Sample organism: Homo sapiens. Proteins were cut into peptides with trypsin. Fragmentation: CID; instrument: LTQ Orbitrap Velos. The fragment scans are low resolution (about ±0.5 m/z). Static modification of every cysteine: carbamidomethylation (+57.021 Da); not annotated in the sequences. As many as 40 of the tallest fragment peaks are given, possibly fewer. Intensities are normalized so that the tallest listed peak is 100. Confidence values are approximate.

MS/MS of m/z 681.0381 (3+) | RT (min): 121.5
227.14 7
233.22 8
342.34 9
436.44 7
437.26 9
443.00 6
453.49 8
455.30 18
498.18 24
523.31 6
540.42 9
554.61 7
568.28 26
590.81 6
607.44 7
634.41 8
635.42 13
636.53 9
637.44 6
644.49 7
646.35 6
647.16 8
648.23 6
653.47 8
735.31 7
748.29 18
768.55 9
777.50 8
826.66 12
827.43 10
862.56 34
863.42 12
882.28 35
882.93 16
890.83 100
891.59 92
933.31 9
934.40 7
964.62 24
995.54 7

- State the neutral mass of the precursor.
  2040.092 Da; that is (m/z − 1.00728) times 3.

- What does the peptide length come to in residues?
  It contains 18 residues.

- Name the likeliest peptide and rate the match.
  - LFGAVEHLQLANSYGLFR(+6.02), probability 99%

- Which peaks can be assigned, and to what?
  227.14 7 n/a
233.22 8 n/a
342.34 9 n/a
436.44 7 n/a
437.26 9 n/a
443.00 6 n/a
453.49 8 n/a
455.30 18 n/a
498.18 24 y4 or b9^2
523.31 6 n/a
540.42 9 n/a
554.61 7 b10^2
568.28 26 n/a
590.81 6 n/a
607.44 7 n/a
634.41 8 n/a
635.42 13 y11-H2O^2
636.53 9 n/a
637.44 6 n/a
644.49 7 y11^2
646.35 6 n/a
647.16 8 b12^2
648.23 6 n/a
653.47 8 n/a
735.31 7 n/a
748.29 18 y6
768.55 9 y13-H2O^2
777.50 8 y13^2
826.66 12 y14^2
827.43 10 n/a
862.56 34 y15^2 or y7
863.42 12 n/a
882.28 35 n/a
882.93 16 n/a
890.83 100 y16^2
891.59 92 n/a
933.31 9 y8
934.40 7 n/a
964.62 24 y17^2
995.54 7 b9

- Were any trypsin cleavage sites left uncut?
  Zero.

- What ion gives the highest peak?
  The signal at m/z 890.83 corresponds to y16^2, namely the last 16 residues (GAVEHLQLANSYGLFR), charge 2+.

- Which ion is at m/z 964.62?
  The ion y17^2 accounts for m/z 964.62: the last 17 residues (FGAVEHLQLANSYGLFR), charge 2+.

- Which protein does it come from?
  Lipase maturation factor 2 (LMF2, Q9BU23), residues 439 to 456.